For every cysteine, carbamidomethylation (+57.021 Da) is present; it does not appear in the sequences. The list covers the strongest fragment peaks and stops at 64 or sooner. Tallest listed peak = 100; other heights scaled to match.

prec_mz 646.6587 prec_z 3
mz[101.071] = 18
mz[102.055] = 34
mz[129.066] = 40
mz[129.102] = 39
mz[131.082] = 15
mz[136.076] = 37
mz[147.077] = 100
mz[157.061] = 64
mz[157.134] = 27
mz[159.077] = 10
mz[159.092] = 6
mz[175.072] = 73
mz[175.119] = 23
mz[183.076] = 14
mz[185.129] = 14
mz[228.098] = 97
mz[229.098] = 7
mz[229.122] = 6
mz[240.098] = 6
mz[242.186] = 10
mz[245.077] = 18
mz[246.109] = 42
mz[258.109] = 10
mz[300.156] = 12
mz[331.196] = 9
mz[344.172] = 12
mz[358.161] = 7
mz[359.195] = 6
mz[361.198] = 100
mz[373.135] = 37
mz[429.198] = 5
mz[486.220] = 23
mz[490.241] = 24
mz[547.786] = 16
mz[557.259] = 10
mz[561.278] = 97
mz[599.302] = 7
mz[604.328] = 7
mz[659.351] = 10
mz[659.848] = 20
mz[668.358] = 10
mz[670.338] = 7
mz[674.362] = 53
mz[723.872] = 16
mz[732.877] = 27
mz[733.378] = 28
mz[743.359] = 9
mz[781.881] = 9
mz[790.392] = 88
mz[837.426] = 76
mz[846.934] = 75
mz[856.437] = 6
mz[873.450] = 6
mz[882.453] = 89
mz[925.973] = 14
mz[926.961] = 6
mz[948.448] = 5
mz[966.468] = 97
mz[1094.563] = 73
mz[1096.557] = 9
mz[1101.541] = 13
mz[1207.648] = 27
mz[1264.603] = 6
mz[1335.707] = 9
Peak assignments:
175.119 → y1 +R
361.198 → y2 +W
490.241 → y3 +E
561.278 → y4 +A
674.362 → y5 +I
837.426 → y6 +Y
966.468 → y7 +E
1094.563 → y8 +K
547.786 → y8^2
1207.648 → y9 +L
604.328 → y9^2
1335.707 → y10 +Q
668.358 → y10^2
732.877 → y11^2 +E
790.392 → y12^2 +D
846.934 → y13^2 +L
882.453 → y14^2 +A
925.973 → y15^2 +S
175.072 → b2 +SS
246.109 → b3 +A
359.195 → b4 +L
1101.541 → b10
1264.603 → b11 +Y
344.172 → y2-NH3
659.351 → y10-H2O^2
659.848 → y10-NH3^2
723.872 → y11-H2O^2
781.881 → y12-NH3^2
873.450 → y14-H2O^2
157.061 → b2-H2O
228.098 → b3-H2O
147.077 → a2
331.196 → a4
131.082 → SA-CO internal
157.134 → AL-CO internal
159.077 → SA internal
185.129 → AL internal
240.098 → EQ-H2O internal
242.186 → LK internal
245.077 → DE internal
258.109 → EQ internal
300.156 → ALD internal
358.161 → LDE internal
373.135 → DEQ internal
429.198 → ALDE internal
486.220 → LDEQ internal
101.071 → immonium Q
102.055 → immonium E
136.076 → immonium Y
159.092 → immonium W
733.378 → y11^2 M+1
Peptide: SSALDEQLKEYIAEWR (confident)
Modified residues: none
Monoisotopic mass: 1936.9531 Da
Error: +0.6 ppm
Backbone bonds with an ion: 15 of 15
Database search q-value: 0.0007
From protein: Troponin T (TNT, Q9XZ71)
Precursor neutral mass: 1936.954 Da
Order taken from the database: none

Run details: Source organism: Periplaneta americana. Sample details: material: brain tissue; treatment: commercial pesticide (Laxman Rekha). Proteins were subjected to digestion with trypsin. MS instrument: Q Exactive | fragmentation: HCD.